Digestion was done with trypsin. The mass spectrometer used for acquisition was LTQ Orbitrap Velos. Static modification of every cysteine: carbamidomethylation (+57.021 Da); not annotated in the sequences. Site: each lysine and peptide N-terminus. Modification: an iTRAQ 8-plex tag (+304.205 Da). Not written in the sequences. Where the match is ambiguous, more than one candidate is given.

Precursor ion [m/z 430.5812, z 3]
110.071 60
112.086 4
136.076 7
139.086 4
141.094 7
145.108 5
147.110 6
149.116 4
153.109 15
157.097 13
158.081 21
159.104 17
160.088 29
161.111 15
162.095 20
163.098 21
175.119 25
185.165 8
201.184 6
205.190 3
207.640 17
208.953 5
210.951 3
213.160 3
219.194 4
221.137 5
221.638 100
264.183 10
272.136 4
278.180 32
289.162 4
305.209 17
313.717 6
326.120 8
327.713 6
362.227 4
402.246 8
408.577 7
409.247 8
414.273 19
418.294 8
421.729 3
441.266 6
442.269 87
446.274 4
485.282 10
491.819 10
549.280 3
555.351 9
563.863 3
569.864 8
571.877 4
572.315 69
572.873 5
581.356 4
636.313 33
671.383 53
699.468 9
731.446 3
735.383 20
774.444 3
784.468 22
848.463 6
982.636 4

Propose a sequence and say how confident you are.
HLVSM(+15.99)LNR, probability 99%

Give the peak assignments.
ion	m/z
H immonium	110.07
R-17 immonium	112.09
y1	175.12
internal LV-28	185.17
internal LV	213.16
b1^2	221.64
y2-17	272.14
b2^2	278.18
y2	289.16
cleaved tag	305.21
b3^2	327.71
b4-18^2	362.23
y3	402.25
p-64^3	409.25
a1	414.27
b1	442.27
y4-64	485.28
y4	549.28
b2	555.35
y5-64	572.32
y5	636.31
y6-64	671.38
y6	735.38
y7-64	784.47
y7	848.46